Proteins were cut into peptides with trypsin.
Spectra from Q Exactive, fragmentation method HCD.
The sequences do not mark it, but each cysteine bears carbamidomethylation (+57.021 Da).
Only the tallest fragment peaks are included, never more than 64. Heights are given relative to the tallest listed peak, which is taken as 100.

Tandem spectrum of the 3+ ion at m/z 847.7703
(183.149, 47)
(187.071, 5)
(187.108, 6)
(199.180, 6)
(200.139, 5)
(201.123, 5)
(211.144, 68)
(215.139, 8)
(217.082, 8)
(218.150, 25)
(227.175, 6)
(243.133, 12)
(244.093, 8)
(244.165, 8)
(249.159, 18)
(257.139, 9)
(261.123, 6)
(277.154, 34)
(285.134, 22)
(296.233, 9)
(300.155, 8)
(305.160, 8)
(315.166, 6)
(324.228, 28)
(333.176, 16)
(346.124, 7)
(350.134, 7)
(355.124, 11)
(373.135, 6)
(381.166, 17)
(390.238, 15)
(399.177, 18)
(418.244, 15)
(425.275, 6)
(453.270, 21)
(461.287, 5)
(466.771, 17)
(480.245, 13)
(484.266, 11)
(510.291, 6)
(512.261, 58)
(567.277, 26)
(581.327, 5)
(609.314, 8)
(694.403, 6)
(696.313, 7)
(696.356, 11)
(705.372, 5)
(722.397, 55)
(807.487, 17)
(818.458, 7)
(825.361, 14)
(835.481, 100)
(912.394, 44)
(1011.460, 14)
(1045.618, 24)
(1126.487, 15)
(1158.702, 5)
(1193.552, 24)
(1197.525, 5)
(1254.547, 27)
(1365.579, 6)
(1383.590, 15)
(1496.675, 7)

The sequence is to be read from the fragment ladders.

The precursor ion (m/z 847.7703, charge 3+) has a neutral mass of 2540.289 Da.

y-ion series, C-terminus onward, starting at 19.018 (water plus a proton):
y2 218.150: +199.132 = a gap that may be A + K (this step gives no order)
y3 333.176: +115.026 = D
y4 480.245: +147.069 = F
y5 567.277: +87.032 = S
y6 696.313: +129.036 = E
y7 825.361: +129.048 = E
y8 912.394: +87.033 = S
y9 1011.460: +99.066 = V
y10 1126.487: +115.027 = D
y11 1197.525: +71.038 = A
y12 1254.547: +57.022 = G
y13 1383.590: +129.043 = E
y14 1496.675: +113.085 = L/I
Step from the last y ion to MH+: 1044.62 = an unread stretch

With a proton (1.007) as the starting point, the b ladder from the N-terminus reads:
b2 285.134: +284.127 = a gap that may be F + H (this step gives no order)
b3 399.177: +114.043 = N
b4 512.261: +113.084 = L/I
b5 609.314: +97.053 = P
b6 722.397: +113.083 = L/I
b7 835.481: +113.084 = L/I
b9 1045.618: +210.137 = a gap that may be L/I + P (this step gives no order)
b10 1158.702: +113.084 = L/I

So far the sequence reads (284.127 Da)NLPLL(210.137 Da)LEGADVSEESFD(199.132 Da), with masses in place of the unread parts. L = Leu or Ile.

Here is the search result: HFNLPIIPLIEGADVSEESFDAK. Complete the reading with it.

284.127: HF, 284.127 by calculation
210.137: PL, 210.137 by calculation
199.132: AK, 199.132 by calculation
The whole peptide comes to 2540.280 Da, against 2540.289 measured.

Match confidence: firm
Peak labels:
183.149  internal LP-CO
187.071  internal EG
187.108  internal VS
199.180  internal II-CO
200.139  y2-H2O
201.123  y2-NH3
211.144  internal LP
215.139  internal IE-CO
217.082  internal SE
218.150  y2
227.175  internal II
243.133  internal IE
244.093  internal GAD
257.139  a2
285.134  b2
300.155  internal IEG
305.160  b5^2+
315.166  y3-H2O
324.228  internal LPI
333.176  y3
346.124  internal SEE
350.134  internal SFD
373.135  internal EGAD
381.166  b3-H2O
399.177  b3
418.244  b7^2+
453.270  internal PLIE
466.771  b8^2+
480.245  y4
484.266  a4
510.291  internal PLIEG
512.261  b4
567.277  y5
581.327  internal PLIEGA
609.314  b5
694.403  a6
696.313  y6
705.372  b6-NH3
722.397  b6
807.487  a7
818.458  b7-NH3
825.361  y7
835.481  b7
912.394  y8
1011.460  y9
1045.618  b9
1126.487  y10
1158.702  b10
1197.525  y11
1254.547  y12
1365.579  y13-H2O
1383.590  y13
1496.675  y14